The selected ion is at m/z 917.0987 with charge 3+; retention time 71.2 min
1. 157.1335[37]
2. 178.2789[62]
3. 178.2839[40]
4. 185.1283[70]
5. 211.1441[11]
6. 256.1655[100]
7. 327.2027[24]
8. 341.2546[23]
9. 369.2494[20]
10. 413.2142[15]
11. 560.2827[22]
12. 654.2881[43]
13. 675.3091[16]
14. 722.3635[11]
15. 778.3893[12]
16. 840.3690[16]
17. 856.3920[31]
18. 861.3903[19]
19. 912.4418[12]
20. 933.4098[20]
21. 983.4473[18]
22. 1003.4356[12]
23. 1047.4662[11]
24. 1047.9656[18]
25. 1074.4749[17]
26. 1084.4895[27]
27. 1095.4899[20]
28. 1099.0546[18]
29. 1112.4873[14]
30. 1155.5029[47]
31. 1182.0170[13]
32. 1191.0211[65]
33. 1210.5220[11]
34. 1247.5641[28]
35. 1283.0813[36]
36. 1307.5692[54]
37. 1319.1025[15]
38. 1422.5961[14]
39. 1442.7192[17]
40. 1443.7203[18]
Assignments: 413.2142 -> y3 | 560.2827 -> y4 | 675.3091 -> y5 | 861.3903 -> y6 | 1095.4899 -> y8 | 1210.5220 -> y9 | 1307.5692 -> y10 | 654.2881 -> y10²⁺ | 1422.5961 -> y11 | 840.3690 -> y13²⁺ | 933.4098 -> y14²⁺ | 1047.4662 -> y16²⁺ | 1155.5029 -> y18²⁺ | 1191.0211 -> y19²⁺ | 1247.5641 -> y20²⁺ | 1283.0813 -> y21²⁺ | 185.1283 -> b2 | 256.1655 -> b3 | 369.2494 -> b4 | 1442.7192 -> b13 | 1182.0170 -> y19-H2O²⁺ | 157.1335 -> a2 | 341.2546 -> a4 | 327.2027 -> int AALA | 1047.9656 -> y16²⁺+i | 1443.7203 -> b13+i
Call: LAALASEEVWKEDPDSFWDFHEK (99%)
Modifications: none
Formula: C127H177N29O40
Mass error: +1.3 ppm
Share of listed intensity explained: 72%
Bonds covered: 15 of 22
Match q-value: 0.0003
Source protein: Disulfide bond formation protein D (bdbD, O32218)
Protein's organism: Bacillus subtilis
Order not fixed by the main ion series: L1-A2, S6-E7, E8-V9, K11-E12, S16-F17, H21-K23

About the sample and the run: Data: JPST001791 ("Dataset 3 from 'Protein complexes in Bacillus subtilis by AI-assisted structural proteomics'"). The sample derives from Bacillus subtilis subsp. subtilis str. 168. For digestion, trypsin was used. Instrument of acquisition: Orbitrap Fusion Lumos.